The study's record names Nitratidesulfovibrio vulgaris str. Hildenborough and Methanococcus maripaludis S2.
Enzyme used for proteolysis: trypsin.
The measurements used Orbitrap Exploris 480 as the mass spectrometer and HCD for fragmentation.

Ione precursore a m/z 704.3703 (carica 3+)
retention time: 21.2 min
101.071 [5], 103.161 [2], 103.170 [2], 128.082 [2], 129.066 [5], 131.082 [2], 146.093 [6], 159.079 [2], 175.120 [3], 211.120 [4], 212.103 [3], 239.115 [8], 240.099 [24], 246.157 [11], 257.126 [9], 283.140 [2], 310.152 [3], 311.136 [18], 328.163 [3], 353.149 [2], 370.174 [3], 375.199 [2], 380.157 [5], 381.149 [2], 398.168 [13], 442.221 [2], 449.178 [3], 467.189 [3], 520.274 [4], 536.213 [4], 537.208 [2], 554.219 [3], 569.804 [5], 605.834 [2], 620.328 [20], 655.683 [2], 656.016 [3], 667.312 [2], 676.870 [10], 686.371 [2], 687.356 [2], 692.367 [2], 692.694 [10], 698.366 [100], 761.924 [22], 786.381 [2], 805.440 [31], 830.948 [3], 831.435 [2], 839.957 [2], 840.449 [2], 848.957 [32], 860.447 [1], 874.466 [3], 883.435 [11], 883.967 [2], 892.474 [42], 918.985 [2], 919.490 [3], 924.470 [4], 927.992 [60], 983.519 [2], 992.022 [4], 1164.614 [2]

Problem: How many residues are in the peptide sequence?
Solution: Length: 20 residues.

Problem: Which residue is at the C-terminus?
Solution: Arginine, i.e. R.

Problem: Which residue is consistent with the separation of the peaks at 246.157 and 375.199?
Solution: Measured gap 129.042 versus residue mass 129.043: a match to glutamate (E).

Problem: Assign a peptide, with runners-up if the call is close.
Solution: QQASSSLGLTVRPPNAEEAR (firm, 99%)

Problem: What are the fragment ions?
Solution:
a1	101.07
internal AS-CO	131.08
internal AS	159.08
y1	175.12
internal PN	212.10
b2-H2O	239.12
b2-NH3	240.10
y2	246.16
b2	257.13
internal PNA	283.14
b3-H2O	310.15
b3-NH3	311.14
b3	328.16
y3	375.20
b4-NH3	398.17
y8^2	442.22
y9^2	520.27
y10^2	569.80
b12-H2O^2	605.83
y11^2	620.33
y12^2	676.87
parent-H2O^3	698.37
y14^2	761.92
y7	786.38
y15^2	805.44
y16-H2O^2	839.96
y16-NH3^2	840.45
y16^2	848.96
b17-NH3^2	860.45
y8	883.44
y17-NH3^2	883.97
y17^2	892.47
y18-H2O^2	918.99
y18-H2O^2 M+1	919.49
b18-H2O^2	924.47
y18^2	927.99
y19^2	992.02

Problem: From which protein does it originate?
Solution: Probable periplasmic serine endoprotease DegP-like (DVU_1468, Q72C16, Nitratidesulfovibrio vulgaris), residues 382 to 401.

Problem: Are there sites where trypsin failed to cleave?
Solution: No missed sites.